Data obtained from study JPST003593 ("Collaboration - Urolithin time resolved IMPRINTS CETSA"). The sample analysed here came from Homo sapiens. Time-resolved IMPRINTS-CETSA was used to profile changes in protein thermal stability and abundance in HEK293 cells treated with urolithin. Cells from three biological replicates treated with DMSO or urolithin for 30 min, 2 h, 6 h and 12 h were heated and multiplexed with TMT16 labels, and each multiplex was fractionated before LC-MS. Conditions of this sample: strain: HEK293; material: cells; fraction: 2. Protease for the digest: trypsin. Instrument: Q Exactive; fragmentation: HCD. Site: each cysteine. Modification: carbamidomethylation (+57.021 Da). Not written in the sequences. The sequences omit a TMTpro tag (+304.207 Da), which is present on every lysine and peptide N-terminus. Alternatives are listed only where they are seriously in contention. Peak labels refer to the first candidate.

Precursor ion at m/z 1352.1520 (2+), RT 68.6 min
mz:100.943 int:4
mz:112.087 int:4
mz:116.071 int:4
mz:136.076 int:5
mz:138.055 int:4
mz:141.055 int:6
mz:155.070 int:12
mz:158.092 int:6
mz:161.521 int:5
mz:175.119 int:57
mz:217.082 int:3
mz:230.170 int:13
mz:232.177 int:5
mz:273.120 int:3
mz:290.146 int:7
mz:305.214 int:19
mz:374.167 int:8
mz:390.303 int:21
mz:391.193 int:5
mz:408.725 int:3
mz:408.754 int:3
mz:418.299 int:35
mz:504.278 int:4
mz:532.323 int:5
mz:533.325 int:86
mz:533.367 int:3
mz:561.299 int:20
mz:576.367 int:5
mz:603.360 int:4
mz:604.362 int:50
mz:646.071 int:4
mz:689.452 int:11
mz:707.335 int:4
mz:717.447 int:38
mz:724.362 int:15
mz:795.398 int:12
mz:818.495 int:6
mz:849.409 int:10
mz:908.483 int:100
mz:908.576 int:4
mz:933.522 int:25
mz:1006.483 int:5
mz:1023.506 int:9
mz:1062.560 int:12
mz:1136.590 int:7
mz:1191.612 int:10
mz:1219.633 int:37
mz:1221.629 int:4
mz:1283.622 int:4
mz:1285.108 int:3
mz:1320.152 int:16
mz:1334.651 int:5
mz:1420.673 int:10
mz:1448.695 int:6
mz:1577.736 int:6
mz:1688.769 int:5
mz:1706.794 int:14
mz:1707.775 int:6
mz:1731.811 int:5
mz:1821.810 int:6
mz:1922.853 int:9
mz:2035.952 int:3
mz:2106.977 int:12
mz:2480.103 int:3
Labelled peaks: 908.48 = y(8), 533.33 = b(2), 175.12 = y(1), 604.36 = b(3), 717.45 = b(4), 1219.63 = y(11)-CH4SO, 418.30 = b(1), 933.52 = b(6), 390.30 = a(1), 561.30 = y(5), 305.21 = cleaved tag, 1320.15 = prec-CH4SO^2, 724.36 = y(6), 1706.79 = y(15)-CH4SO, 2106.98 = y(19)-CH4SO, 795.40 = y(7), 1062.56 = b(7), 689.45 = a(4), 1420.67 = b(10), 1191.61 = b(8), 1023.51 = y(9), 1922.85 = y(17)-CH4SO, 374.17 = y(3)-NH3, 1136.59 = y(10), 290.15 = y(2), 1577.74 = y(14)-CH4SO, 818.50 = b(5), 158.09 = y(1)-NH3, 1448.70 = y(13)-CH4SO, 1821.81 = y(16)-CH4SO, 576.37 = a(3), 391.19 = y(3), 1006.48 = y(9)-NH3, 1334.65 = y(12)-CH4SO, 136.08 = immonium Y, 707.34 = y(6)-NH3, 504.28 = y(4), 112.09 = immonium R-NH3, 1283.62 = y(11), 217.08 = internal TD, 273.12 = y(2)-NH3, 2035.95 = y(18)-CH4SO
Proposed peptides:
1. LDAITDEENDM[+15.9949]LDLAYGLTDR (firm)
Mods: oxidation on M11 | Formula: C108[13C]7H184N26[15N]2O44S | Error: -0.9 ppm | Share of listed intensity explained: 86% | Cleavages seen: 19 of 20 | Protein: Adrenodoxin, mitochondrial (FDX1, P10109) | Protein positions: 127-147 | Protein's organism: Homo sapiens | Observed mass: 2702.289 Da | Order not fixed by the main ion series: N9-D10